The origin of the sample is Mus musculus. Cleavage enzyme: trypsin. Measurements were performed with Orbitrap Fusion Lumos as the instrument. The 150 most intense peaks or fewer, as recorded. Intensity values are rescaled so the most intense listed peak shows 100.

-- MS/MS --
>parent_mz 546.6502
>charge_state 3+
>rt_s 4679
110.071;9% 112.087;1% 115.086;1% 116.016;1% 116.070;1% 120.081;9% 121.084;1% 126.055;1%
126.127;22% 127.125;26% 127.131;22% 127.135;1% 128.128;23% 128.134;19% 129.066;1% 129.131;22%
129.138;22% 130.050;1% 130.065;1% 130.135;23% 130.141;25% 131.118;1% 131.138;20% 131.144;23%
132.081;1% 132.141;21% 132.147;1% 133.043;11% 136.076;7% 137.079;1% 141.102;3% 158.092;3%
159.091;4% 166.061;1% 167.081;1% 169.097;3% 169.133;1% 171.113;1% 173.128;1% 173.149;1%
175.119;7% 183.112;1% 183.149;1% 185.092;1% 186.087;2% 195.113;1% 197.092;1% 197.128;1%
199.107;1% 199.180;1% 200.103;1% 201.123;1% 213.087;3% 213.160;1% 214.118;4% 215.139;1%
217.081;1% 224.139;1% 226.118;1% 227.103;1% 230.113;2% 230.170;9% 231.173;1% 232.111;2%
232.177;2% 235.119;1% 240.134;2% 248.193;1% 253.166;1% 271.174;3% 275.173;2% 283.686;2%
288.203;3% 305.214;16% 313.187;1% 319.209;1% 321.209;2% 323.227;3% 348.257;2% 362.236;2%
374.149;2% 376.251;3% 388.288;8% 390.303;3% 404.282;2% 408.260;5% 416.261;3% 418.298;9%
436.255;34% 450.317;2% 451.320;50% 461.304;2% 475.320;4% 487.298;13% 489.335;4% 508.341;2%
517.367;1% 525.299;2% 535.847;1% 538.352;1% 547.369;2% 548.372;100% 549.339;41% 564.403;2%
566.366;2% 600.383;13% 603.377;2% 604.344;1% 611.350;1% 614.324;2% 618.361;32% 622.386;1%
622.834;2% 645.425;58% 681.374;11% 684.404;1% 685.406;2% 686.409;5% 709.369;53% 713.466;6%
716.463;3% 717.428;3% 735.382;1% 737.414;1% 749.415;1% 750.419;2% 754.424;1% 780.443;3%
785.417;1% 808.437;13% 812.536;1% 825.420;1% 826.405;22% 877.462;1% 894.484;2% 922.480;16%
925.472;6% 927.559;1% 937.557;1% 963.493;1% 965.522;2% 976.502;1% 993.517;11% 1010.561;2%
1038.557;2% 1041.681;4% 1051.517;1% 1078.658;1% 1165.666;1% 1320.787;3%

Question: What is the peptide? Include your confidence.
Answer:
* (+304.21)-MLC(+57.02)VNAPPK(+304.21) (prob. 0.99)

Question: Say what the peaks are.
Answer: 126.127 = reporter, 127.125 = reporter, 127.131 = reporter, 127.135 = reporter, 128.128 = reporter, 128.134 = reporter, 129.131 = reporter, 129.138 = reporter, 130.135 = reporter, 130.141 = reporter, 131.138 = reporter, 131.144 = reporter, 132.141 = reporter, 132.147 = reporter, 133.043 = immonium C(cam), 141.102 = internal AP-CO, 158.092 = internal NA-CO, 169.097 = internal AP, 186.087 = internal NA, 195.113 = internal PP, 214.118 = internal VN, 305.214 = whole tag, 374.149 = internal C(+57.02)VN, 408.260 = a1, 436.255 = b1, 451.320 = y1, 548.372 = y2, 549.339 = b2, 645.425 = y3, 681.374 = a3, 709.369 = b3, 716.463 = y4, 780.443 = a4, 808.437 = b4, 894.484 = a5, 922.480 = b5, 965.522 = a6, 993.517 = b6

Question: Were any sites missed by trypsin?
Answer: None were missed.

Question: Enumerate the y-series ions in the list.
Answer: y1, y2, y3 and y4.